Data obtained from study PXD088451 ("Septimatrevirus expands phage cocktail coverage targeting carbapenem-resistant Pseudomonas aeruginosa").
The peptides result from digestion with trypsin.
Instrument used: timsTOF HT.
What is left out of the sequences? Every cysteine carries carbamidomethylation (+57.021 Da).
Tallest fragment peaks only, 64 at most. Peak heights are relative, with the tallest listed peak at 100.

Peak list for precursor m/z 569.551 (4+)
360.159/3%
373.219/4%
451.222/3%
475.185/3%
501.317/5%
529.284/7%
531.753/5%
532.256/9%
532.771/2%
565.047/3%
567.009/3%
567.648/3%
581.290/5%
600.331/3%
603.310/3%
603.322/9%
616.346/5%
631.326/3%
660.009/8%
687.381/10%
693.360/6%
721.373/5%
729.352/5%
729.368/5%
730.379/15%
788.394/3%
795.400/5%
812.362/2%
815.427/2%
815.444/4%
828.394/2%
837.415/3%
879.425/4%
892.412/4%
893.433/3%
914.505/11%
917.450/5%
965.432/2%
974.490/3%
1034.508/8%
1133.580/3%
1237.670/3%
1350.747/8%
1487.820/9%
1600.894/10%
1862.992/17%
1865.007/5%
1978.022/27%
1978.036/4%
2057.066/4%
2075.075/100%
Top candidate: LSPDFDLHLSHVVQADKPTR
ID confidence: very strong, 99%
Modified residues: none
Share of listed intensity explained: 64%
Backbone bonds with an ion: 14 of 19
Order not shown by the fragments: F5-D6, S10-V12, P18-R20
Peak identities: 2075.075 y(18), 1978.022 y(17), 1862.992 y(16), 914.505 y(8), 687.381 y(6), 1600.894 y(14), 1487.820 y(13), 660.009 y(17)³⁺, 1350.747 y(12), 616.346 y(5), 721.373 y(19)³⁺, 501.317 y(4), 2057.066 y(18)-H2O, 373.219 y(3), 815.444 y(7), 879.425 b(16)-NH3²⁺, 1237.670 y(11), 360.159 PDF internal, 475.185 PDFD internal, 788.394 b(7), 565.047 parent-H2O⁴⁺